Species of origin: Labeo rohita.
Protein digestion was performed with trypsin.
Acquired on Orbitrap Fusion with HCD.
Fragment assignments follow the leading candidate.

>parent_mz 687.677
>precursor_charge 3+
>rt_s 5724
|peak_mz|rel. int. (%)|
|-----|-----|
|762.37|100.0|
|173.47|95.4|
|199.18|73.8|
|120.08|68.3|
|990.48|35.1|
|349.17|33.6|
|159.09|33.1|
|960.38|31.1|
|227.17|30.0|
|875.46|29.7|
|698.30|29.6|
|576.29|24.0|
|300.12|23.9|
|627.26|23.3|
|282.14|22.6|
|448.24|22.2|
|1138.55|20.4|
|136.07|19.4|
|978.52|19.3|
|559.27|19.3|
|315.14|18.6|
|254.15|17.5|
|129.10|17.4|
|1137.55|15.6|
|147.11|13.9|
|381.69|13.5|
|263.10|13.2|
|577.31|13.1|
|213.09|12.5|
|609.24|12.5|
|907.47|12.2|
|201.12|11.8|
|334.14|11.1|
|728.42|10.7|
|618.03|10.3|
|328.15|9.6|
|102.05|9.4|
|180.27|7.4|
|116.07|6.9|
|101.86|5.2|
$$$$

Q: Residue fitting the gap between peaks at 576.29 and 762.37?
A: The spacing comes out at 186.08. That corresponds to tryptophan (W), residue mass 186.08.

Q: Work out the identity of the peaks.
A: 147.11 (y1 +K) | 349.17 (y3 +SD) | 448.24 (y4 +V) | 576.29 (y5 +Q) | 762.37 (y6 +W) | 381.69 (y6++) | 875.46 (y7 +I) | 990.48 (y8 +D) | 1137.55 (y9 +F) | 227.17 (b2 +LL) | 129.10 (y1-H2O) | 559.27 (y5-NH3) | 199.18 (a2) | 213.09 (PD internal) | 263.10 (FD internal) | 300.12 (PDS internal) | 328.15 (PTE internal) | 334.14 (AFD internal) | 627.26 (PDSPTE internal) | 102.05 (Imm-E) | 120.08 (Imm-F) | 159.09 (Imm-W) | 1138.55 (y9 13C)

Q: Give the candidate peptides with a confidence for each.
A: {"LLPDSPTEAFDIWQVSDK": "firm"}

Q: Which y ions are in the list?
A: y1, y3, y4, y5, y6, y7, y8 and y9.